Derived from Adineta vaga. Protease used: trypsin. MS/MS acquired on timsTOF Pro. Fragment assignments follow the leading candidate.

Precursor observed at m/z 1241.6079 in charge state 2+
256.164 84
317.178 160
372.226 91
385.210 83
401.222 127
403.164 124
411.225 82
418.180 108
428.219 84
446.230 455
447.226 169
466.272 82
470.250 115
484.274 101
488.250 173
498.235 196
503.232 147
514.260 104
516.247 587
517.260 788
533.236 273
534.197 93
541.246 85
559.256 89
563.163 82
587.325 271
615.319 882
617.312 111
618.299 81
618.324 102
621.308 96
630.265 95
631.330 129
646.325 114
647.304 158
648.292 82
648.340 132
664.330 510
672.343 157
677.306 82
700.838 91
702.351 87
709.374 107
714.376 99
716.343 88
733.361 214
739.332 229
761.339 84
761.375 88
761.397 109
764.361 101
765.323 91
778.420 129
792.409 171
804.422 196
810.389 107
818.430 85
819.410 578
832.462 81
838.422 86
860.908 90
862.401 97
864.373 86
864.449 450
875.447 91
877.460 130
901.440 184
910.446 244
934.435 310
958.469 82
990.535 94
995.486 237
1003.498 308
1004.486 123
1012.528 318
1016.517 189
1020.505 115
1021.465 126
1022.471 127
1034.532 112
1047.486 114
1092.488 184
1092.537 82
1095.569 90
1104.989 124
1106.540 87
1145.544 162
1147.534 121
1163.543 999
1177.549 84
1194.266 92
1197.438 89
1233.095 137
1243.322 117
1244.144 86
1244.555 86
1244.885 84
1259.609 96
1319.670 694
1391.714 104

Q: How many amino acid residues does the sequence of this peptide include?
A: Residues: 24.

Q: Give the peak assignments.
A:
int VVG 256.164
y3 317.178
y4-H2O 428.219
y4 446.230
a5 488.250
b5-H2O 498.235
b5 516.247
y5 517.260
a6 587.325
b6 615.319
y6-H2O 646.325
y6-NH3 647.304
y6 664.330
b7 672.343
b8 819.410
y8 864.449
b9 934.435
y9 995.486
b10 1021.465
b10 iso1 1022.471
b11 1092.488
b12-H2O 1145.544
b12 1163.543
prec-NH3 2+ 1233.095
y12 1319.670

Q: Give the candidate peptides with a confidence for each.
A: GMLDVVGFDSAAPQVMSLFAEGQI
Estimated confidence: 99%

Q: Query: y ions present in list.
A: y3, y4, y5, y6, y8, y9 and y12.